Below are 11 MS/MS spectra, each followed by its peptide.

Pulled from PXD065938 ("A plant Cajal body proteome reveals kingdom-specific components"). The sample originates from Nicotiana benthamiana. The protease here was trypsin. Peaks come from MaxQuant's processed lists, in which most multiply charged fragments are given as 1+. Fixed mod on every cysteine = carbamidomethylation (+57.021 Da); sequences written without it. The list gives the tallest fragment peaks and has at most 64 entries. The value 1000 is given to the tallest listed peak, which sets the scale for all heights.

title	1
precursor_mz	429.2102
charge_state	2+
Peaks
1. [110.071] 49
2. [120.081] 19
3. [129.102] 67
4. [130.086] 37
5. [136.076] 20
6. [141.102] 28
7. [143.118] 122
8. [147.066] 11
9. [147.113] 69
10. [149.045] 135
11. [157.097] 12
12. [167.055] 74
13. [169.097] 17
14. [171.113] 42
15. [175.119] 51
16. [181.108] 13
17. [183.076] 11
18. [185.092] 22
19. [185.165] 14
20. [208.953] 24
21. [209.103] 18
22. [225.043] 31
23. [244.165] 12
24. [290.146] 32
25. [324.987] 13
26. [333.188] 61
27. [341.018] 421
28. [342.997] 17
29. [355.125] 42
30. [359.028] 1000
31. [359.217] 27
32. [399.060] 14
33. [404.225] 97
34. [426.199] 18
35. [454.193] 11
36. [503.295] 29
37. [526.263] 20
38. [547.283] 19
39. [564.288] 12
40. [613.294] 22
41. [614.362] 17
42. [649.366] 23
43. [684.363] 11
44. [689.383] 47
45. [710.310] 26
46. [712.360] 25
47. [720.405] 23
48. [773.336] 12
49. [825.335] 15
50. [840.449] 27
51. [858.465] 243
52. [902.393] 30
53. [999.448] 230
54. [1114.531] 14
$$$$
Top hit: [Gln->pyro-Glu]-QAGDVAGTR
Conf.: strong, 90%
Mods: cyclisation to pyroglutamate on the N-terminus | Explained intensity: 9%
Annotated peaks:
m/z 175.119: y1
m/z 333.188: y3
m/z 404.225: y4
m/z 503.295: y5
m/z 183.076: b2
m/z 355.125: b4
m/z 454.193: b5
m/z 426.199: a5

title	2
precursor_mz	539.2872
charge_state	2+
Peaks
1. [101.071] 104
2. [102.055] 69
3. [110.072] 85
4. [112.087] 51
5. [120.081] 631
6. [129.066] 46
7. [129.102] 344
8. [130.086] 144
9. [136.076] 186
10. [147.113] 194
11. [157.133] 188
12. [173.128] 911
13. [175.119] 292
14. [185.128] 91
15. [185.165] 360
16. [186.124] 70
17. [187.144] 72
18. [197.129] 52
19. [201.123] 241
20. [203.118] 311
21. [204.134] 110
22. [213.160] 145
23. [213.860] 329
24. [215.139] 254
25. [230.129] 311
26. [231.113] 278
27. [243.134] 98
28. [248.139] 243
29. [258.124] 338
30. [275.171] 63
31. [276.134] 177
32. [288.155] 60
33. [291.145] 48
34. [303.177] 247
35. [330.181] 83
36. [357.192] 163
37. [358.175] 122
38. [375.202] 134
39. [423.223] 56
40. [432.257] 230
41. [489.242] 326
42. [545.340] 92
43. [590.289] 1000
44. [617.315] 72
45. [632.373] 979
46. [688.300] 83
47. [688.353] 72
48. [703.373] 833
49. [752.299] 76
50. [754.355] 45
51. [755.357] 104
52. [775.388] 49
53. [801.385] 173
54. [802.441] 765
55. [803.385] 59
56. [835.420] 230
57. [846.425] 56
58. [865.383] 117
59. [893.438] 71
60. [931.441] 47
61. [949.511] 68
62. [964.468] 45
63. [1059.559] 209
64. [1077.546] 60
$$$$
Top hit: QFVITGEQR
Conf.: very strong, 99%
Mods: none | Explained intensity: 48%
Annotated peaks:
m/z 175.119: y1
m/z 303.177: y2
m/z 489.242: y4
m/z 590.289: y5
m/z 703.373: y6
m/z 802.441: y7
m/z 949.511: y8
m/z 276.134: b2
m/z 375.202: b3
m/z 258.124: b2-18
m/z 357.192: b3-18
m/z 358.175: b3-17
m/z 101.071: a1
m/z 248.139: a2
m/z 185.165: int. VI-28
m/z 187.144: int. IT-28
m/z 197.129: int. IT-18
m/z 213.160: int. VI
m/z 215.139: int. IT
m/z 102.055: imm. E
m/z 112.087: imm. R-17
m/z 120.081: imm. F

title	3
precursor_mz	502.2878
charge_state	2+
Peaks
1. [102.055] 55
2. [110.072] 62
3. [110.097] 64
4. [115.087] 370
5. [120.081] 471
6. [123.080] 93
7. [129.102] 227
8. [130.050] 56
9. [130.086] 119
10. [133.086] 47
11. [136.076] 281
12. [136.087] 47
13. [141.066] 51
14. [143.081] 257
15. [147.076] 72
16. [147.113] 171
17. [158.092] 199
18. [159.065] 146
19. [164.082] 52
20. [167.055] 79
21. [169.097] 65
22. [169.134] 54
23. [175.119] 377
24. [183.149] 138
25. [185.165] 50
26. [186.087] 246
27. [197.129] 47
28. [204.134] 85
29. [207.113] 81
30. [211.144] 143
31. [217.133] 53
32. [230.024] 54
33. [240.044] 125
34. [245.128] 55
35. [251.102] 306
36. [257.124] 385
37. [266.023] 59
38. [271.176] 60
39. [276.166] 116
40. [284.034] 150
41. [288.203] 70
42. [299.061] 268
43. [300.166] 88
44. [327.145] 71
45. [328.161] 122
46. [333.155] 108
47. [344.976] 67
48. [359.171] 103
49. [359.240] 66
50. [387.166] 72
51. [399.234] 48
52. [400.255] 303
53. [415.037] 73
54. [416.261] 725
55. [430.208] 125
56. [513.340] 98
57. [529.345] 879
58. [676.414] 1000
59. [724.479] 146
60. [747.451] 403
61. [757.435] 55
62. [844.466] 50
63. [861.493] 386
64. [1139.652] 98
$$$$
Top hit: AANAFLGALR
Conf.: very strong, 99%
Mods: none | Explained intensity: 57%
Annotated peaks:
m/z 175.119: y1
m/z 288.203: y2
m/z 359.240: y3
m/z 416.261: y4
m/z 529.345: y5
m/z 676.414: y6
m/z 747.451: y7
m/z 861.493: y8
m/z 143.081: b2
m/z 257.124: b3
m/z 328.161: b4
m/z 158.092: y1-17
m/z 271.176: y2-17
m/z 399.234: y4-17
m/z 844.466: y8-17
m/z 115.087: a2
m/z 300.166: a4
m/z 186.087: int. AN
m/z 333.155: int. NAF
m/z 120.081: imm. F

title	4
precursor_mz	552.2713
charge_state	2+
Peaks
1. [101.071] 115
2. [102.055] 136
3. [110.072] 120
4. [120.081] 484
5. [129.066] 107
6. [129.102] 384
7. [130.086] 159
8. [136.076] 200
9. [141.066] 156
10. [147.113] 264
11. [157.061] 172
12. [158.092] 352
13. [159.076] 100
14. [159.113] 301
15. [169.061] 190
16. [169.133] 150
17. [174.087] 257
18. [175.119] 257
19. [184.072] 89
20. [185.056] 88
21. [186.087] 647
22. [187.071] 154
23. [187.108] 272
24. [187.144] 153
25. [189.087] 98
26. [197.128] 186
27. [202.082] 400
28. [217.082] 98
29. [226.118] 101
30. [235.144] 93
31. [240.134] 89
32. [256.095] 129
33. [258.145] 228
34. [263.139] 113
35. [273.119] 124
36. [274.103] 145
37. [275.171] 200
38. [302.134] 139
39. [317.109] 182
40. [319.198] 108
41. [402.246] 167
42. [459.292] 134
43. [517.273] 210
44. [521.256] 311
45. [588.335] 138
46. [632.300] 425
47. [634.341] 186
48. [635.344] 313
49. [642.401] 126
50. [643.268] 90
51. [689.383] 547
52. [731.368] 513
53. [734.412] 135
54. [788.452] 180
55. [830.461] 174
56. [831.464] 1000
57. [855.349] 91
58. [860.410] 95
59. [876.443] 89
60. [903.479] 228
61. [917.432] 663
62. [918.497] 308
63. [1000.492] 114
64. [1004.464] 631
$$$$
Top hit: VSGEVDDNLR
Conf.: very strong, 99%
Mods: none | Explained intensity: 30%
Annotated peaks:
m/z 175.119: y1
m/z 402.246: y3
m/z 517.273: y4
m/z 632.300: y5
m/z 731.368: y6
m/z 860.410: y7
m/z 917.432: y8
m/z 1004.464: y9
m/z 187.108: b2
m/z 158.092: y1-17
m/z 226.118: b3-18
m/z 159.113: a2
m/z 256.095: int. SGE-18
m/z 274.103: int. SGE
m/z 102.055: imm. E

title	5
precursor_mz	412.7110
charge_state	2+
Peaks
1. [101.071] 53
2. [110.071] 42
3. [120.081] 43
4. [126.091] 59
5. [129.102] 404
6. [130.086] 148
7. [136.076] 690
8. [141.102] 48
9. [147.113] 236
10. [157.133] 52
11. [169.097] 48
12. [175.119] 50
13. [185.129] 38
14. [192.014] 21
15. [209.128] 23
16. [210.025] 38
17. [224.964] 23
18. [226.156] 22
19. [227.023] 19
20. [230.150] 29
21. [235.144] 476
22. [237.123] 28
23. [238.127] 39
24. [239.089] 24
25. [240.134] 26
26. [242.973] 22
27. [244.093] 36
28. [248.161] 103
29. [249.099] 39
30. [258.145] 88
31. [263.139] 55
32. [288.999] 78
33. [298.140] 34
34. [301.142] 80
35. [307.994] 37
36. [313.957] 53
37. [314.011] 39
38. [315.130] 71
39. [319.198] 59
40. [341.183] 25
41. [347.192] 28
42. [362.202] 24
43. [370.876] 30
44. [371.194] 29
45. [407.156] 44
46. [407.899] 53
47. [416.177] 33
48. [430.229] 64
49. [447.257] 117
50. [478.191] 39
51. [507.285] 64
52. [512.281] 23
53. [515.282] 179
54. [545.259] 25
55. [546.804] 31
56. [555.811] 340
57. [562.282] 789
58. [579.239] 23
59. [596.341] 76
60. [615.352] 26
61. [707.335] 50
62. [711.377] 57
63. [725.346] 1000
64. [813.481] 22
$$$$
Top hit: VYDQATK
Conf.: very strong, 99%
Mods: none | Explained intensity: 68%
Annotated peaks:
m/z 147.113: y1
m/z 248.161: y2
m/z 319.198: y3
m/z 447.257: y4
m/z 562.282: y5
m/z 725.346: y6
m/z 263.139: b2
m/z 129.102: y1-18
m/z 130.086: y1-17
m/z 230.150: y2-18
m/z 430.229: y4-17
m/z 545.259: y5-17
m/z 707.335: y6-18
m/z 235.144: a2
m/z 244.093: int. DQ
m/z 315.130: int. DQA
m/z 407.156: int. YDQ
m/z 416.177: int. DQAT
m/z 478.191: int. YDQA
m/z 101.071: imm. Q
m/z 136.076: imm. Y

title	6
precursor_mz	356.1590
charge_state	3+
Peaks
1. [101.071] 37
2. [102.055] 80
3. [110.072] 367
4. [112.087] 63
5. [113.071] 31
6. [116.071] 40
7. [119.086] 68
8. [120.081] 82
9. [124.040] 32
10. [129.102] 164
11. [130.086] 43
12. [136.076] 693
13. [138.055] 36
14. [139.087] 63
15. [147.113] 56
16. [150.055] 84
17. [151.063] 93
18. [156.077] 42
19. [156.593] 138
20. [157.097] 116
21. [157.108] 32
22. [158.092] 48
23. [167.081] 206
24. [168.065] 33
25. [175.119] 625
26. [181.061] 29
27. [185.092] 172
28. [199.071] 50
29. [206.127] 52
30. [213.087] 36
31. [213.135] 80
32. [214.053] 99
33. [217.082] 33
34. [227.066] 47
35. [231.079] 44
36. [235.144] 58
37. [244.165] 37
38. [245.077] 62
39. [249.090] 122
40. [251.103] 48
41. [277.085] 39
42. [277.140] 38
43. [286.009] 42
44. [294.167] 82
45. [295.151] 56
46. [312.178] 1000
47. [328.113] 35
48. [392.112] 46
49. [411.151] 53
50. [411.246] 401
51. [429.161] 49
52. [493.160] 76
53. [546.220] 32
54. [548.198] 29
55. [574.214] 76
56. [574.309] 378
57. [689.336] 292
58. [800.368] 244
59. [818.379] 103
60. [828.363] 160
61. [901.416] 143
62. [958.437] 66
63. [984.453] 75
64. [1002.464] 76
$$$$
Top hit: TM[Oxidation]EDYVHR
Conf.: very strong, 99%
Mods: oxidation on M2 | Explained intensity: 70%
Annotated peaks:
m/z 175.119: y1
m/z 312.178: y2
m/z 156.593: y2^2
m/z 411.246: y3
m/z 206.127: y3^2
m/z 574.309: y4
m/z 689.336: y5
m/z 818.379: y6
m/z 249.090: b2
m/z 493.160: b4
m/z 157.108: y1-18
m/z 158.092: y1-17
m/z 294.167: y2-18
m/z 295.151: y2-17
m/z 800.368: y6-18
m/z 901.416: y7-64
m/z 185.092: b2-64
m/z 231.079: b2-18
m/z 429.161: b4-64
m/z 217.082: int. ED-28
m/z 227.066: int. ED-18
m/z 245.077: int. ED
m/z 277.085: int. M[Oxidation]E
m/z 392.112: int. M[Oxidation]ED
m/z 102.055: imm. E
m/z 110.072: imm. H
m/z 112.087: imm. R-17
m/z 136.076: imm. Y

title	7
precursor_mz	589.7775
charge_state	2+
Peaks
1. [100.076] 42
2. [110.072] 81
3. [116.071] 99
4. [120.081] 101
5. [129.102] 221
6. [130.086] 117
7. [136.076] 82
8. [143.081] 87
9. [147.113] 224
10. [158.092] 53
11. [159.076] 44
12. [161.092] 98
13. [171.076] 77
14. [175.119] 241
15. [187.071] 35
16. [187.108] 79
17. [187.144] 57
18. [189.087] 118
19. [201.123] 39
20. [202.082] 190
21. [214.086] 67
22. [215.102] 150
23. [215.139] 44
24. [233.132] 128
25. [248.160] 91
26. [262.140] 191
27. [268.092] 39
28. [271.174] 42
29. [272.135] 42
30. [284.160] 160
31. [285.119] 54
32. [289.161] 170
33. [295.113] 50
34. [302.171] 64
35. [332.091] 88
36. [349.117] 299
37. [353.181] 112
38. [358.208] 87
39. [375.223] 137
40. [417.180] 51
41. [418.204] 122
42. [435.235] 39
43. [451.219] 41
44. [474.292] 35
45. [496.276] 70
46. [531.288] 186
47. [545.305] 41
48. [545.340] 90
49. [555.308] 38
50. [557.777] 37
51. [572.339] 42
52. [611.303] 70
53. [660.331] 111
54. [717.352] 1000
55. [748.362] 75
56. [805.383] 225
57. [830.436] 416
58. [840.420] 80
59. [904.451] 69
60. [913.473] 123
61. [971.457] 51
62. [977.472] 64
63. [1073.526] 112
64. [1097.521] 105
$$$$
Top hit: SNM[Oxidation]IGEIENR
Conf.: very strong, 99%
Mods: oxidation on M3 | Explained intensity: 44%
Annotated peaks:
m/z 175.119: y1
m/z 289.161: y2
m/z 418.204: y3
m/z 531.288: y4
m/z 660.331: y5
m/z 717.352: y6
m/z 830.436: y7
m/z 977.472: y8
m/z 202.082: b2
m/z 349.117: b3
m/z 158.092: y1-17
m/z 272.135: y2-17
m/z 913.473: y8-64
m/z 285.119: b3-64
m/z 332.091: b3-17
m/z 557.777: precursor-64^2
m/z 159.076: int. GE-28
m/z 187.071: int. GE

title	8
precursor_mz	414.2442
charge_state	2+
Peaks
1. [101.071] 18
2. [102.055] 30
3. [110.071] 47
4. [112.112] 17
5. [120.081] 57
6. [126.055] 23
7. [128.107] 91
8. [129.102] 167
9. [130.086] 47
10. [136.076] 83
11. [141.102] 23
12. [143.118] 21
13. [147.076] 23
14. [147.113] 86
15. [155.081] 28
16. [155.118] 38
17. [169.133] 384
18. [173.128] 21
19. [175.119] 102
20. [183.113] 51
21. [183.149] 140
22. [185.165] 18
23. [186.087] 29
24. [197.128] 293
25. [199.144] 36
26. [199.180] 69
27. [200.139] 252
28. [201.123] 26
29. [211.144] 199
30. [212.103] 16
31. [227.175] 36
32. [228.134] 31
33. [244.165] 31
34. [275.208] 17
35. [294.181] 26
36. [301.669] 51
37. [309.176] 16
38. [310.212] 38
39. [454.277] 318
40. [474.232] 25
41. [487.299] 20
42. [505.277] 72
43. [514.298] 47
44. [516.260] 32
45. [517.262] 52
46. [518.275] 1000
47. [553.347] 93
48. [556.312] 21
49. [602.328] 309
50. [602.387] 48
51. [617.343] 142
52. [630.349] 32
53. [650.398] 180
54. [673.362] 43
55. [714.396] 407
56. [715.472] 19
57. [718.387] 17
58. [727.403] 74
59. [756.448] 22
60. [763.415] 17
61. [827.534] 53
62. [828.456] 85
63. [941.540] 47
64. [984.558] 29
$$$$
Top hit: IPVPVM[Oxidation]R
Conf.: strong, 85%
Mods: oxidation on M6 | Explained intensity: 45%
Annotated peaks:
m/z 175.119: y1
m/z 518.275: y4
m/z 617.343: y5
m/z 309.176: y5^2
m/z 714.396: y6
m/z 211.144: b2
m/z 310.212: b3
m/z 454.277: y4-64
m/z 553.347: y5-64
m/z 650.398: y6-64
m/z 183.149: a2
m/z 294.181: int. PVP

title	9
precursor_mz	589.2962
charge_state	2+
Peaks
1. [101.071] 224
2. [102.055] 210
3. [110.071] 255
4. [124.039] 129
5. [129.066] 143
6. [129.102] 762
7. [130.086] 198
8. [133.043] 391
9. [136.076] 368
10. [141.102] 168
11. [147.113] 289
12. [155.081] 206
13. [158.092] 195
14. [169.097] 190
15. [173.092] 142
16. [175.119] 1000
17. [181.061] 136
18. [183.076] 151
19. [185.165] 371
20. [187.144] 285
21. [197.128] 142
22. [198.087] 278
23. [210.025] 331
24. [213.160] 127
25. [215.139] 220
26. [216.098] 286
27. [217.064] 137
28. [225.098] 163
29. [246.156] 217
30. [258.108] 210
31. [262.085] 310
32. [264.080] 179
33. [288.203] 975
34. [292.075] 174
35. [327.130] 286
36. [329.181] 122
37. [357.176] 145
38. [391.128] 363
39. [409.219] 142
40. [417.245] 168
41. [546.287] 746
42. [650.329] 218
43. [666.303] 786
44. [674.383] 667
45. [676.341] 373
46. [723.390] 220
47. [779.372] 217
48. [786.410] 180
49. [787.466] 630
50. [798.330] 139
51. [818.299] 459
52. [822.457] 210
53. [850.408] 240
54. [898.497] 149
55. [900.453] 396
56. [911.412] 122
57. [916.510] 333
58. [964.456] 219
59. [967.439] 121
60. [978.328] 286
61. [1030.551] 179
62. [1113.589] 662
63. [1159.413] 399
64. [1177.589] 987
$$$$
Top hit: M[Oxidation]NELKEEIR
Conf.: very strong, 99%
Mods: oxidation on M1 | Explained intensity: 39%
Annotated peaks:
m/z 175.119: y1
m/z 288.203: y2
m/z 417.245: y3
m/z 546.287: y4
m/z 674.383: y5
m/z 787.466: y6
m/z 916.510: y7
m/z 1030.551: y8
m/z 262.085: b2
m/z 391.128: b3
m/z 158.092: y1-17
m/z 329.181: y5-17^2
m/z 898.497: y7-18
m/z 198.087: b2-64
m/z 327.130: b3-64
m/z 1177.589: precursor
m/z 357.176: int. NEL
m/z 102.055: imm. E

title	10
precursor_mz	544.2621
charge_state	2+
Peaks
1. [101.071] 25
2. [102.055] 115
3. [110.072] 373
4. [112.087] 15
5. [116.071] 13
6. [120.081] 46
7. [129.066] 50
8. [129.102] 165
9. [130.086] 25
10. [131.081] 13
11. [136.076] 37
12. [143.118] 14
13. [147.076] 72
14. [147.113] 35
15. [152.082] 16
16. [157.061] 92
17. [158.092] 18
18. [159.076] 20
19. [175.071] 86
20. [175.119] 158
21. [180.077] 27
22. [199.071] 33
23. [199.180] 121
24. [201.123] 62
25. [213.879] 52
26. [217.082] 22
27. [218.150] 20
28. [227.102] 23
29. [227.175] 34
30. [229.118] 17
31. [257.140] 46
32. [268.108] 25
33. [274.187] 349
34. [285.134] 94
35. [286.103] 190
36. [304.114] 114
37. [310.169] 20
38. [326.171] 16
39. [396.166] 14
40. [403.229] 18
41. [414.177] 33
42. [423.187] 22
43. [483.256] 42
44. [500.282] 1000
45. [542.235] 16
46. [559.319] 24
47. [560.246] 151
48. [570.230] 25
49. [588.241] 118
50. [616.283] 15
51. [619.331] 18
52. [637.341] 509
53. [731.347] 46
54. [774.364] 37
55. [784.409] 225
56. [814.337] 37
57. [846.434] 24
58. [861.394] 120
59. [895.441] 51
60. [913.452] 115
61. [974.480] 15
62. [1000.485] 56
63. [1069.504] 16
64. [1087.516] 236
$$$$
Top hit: SSEFHPEVR
Conf.: very strong, 99%
Mods: none | Explained intensity: 82%
Annotated peaks:
m/z 175.119: y1
m/z 274.187: y2
m/z 403.229: y3
m/z 500.282: y4
m/z 637.341: y5
m/z 784.409: y6
m/z 913.452: y7
m/z 1000.485: y8
m/z 175.071: b2
m/z 304.114: b3
m/z 588.241: b5
m/z 814.337: b7
m/z 158.092: y1-17
m/z 483.256: y4-17
m/z 619.331: y5-18
m/z 310.169: y5-18^2
m/z 895.441: y7-18
m/z 157.061: b2-18
m/z 286.103: b3-18
m/z 570.230: b5-18
m/z 147.076: a2
m/z 560.246: a5
m/z 1087.516: precursor
m/z 199.071: int. SE-18
m/z 201.123: int. EV-28
m/z 217.082: int. SE
m/z 227.102: int. PE
m/z 229.118: int. EV
m/z 257.140: int. FH-28
m/z 285.134: int. FH
m/z 326.171: int. PEV
m/z 396.166: int. EFH-18
m/z 414.177: int. EFH
m/z 102.055: imm. E
m/z 110.072: imm. H
m/z 112.087: imm. R-17
m/z 120.081: imm. F

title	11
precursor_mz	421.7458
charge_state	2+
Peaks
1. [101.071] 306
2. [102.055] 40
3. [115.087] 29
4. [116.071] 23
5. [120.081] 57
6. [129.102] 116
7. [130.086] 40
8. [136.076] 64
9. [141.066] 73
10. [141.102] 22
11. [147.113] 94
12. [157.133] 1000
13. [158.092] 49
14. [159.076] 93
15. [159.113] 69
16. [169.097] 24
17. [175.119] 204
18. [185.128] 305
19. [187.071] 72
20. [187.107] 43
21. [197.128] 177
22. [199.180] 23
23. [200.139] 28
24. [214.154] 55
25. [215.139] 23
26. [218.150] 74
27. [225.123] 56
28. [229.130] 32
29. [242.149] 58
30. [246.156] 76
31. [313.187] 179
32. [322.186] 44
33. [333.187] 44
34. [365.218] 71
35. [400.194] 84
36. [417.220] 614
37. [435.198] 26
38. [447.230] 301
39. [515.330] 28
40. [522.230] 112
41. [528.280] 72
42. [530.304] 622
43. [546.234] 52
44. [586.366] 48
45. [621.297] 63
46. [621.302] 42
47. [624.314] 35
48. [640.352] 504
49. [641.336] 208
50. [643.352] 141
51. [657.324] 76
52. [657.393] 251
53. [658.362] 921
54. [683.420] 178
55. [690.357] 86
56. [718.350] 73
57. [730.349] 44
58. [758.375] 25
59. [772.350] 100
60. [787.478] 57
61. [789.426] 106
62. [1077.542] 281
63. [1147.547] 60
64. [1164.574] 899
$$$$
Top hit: AIQLGNAR
Conf.: very strong, 99%
Mods: none | Explained intensity: 48%
Annotated peaks:
m/z 175.119: y1
m/z 246.156: y2
m/z 417.220: y4
m/z 530.304: y5
m/z 658.362: y6
m/z 185.128: b2
m/z 313.187: b3
m/z 158.092: y1-17
m/z 229.130: y2-17
m/z 400.194: y4-17
m/z 641.336: y6-17
m/z 157.133: a2
m/z 214.154: int. IQ-28
m/z 242.149: int. IQ
m/z 101.071: imm. Q